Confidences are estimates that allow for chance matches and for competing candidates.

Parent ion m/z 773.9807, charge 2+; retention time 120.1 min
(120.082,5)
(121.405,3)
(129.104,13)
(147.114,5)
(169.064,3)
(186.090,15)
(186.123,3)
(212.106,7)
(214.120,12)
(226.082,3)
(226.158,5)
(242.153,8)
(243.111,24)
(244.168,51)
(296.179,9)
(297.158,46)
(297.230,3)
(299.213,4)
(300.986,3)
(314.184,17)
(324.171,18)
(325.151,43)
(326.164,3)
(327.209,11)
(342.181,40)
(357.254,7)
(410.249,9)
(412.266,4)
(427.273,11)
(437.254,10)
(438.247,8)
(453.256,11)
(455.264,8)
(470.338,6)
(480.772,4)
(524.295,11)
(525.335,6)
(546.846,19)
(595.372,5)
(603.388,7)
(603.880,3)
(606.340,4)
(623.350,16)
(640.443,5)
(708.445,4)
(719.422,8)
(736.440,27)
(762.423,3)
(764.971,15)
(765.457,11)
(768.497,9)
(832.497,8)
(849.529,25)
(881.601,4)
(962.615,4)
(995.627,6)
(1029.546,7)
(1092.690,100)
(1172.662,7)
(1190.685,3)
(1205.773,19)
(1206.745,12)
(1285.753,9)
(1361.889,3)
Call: KGQIVPTELALHLK, 0.90
Mass error: +14.6 ppm; Bonds covered: 4 of 13; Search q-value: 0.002; Precursor neutral mass: 1545.947 Da; Residues whose order the peaks leave open: K1-G2, V5-L13
Peak labels: y1 (147.114), b2 (186.123), b3 (314.184), b4 (427.273), y1-H2O (129.104), b3-NH3 (297.158), precursor-H2O++ (764.971), precursor-NH3++ (765.457)

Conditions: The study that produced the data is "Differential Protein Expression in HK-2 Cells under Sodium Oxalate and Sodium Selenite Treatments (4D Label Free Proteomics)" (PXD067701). Sample origin: Homo sapiens. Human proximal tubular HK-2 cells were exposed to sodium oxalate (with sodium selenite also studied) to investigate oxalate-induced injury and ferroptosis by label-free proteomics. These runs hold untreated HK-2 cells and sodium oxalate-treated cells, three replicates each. Sample details: strain: HK-2; material: cells. The enzyme used for digestion was trypsin. Fragmentation by HCD; spectra measured on Q Exactive.